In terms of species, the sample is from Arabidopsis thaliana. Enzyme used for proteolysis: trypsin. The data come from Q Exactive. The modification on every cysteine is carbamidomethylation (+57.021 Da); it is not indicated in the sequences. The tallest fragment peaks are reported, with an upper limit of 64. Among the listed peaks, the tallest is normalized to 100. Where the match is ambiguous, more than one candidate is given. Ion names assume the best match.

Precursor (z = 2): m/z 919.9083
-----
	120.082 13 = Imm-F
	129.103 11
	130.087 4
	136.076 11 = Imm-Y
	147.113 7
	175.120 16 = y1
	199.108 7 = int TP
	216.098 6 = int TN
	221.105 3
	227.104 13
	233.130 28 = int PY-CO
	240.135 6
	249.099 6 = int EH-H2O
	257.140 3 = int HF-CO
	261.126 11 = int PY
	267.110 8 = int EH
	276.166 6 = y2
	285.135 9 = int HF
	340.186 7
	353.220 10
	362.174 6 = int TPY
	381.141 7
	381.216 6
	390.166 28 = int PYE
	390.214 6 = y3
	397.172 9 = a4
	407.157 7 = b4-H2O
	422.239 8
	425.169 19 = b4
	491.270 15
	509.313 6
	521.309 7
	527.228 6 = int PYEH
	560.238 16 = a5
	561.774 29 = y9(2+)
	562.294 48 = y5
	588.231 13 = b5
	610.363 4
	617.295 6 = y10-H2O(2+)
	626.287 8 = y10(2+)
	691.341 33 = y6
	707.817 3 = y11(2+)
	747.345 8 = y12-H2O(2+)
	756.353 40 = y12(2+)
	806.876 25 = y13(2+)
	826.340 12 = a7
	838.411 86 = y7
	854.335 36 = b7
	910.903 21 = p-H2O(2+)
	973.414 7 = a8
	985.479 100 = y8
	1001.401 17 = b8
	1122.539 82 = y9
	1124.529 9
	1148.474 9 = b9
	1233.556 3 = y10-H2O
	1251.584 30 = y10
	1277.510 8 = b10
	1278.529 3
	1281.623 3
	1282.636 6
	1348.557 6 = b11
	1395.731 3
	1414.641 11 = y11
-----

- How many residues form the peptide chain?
  It contains 15 residues.

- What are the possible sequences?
  [Gln->pyro-Glu]-QDTPYEHFFEATNTR
Probability correct: 0.99

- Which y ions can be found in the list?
  y1, y2, y3, y5, y6, y7, y8, y9, y10, y11, y12 and y13.

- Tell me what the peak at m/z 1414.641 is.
  m/z 1414.641 is assigned as y11, that is, the last 11 residues (YEHFFEATNTR), charge 1+.

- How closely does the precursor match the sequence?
  m/z (calc) = 919.9026; error = +6.1 ppm.